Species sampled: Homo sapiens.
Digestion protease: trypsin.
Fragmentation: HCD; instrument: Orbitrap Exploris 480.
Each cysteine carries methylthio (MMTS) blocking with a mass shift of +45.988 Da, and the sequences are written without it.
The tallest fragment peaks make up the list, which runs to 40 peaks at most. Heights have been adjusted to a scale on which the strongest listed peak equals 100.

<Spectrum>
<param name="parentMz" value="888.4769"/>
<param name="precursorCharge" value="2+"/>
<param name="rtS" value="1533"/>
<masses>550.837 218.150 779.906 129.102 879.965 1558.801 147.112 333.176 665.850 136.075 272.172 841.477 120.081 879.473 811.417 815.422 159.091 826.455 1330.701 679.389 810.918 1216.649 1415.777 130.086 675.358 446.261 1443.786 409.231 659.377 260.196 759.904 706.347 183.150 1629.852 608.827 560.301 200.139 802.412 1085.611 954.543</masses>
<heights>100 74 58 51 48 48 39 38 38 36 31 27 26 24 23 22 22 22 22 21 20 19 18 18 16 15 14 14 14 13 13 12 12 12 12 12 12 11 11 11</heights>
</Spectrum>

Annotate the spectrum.
y1 +K at 147.11; y2 +A at 218.15; y3 +D at 333.18; y4 +I at 446.26; y5 +N at 560.30; y13²⁺ at 759.90; b5 at 675.36; b9 at 1085.61; b10 +M at 1216.65; b10²⁺ at 608.83; b11 +N at 1330.70; b11²⁺ at 665.85; b12 +I at 1443.79; b13 +D at 1558.80; b13²⁺ at 779.91; b14 +A at 1629.85; b14²⁺ at 815.42; y1-H2O at 129.10; y1-NH3 at 130.09; y2-H2O at 200.14; a12 at 1415.78; precursor-H2O²⁺ at 879.47; precursor-NH3²⁺ at 879.97; imm. F at 120.08

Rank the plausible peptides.
KENFRPISLMNIDAK
Probability: 99%

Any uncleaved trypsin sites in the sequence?
Missed sites: 1, after K1.

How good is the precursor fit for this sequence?
The theoretical value, m/z 888.4773, yields a relative error of -0.4 ppm.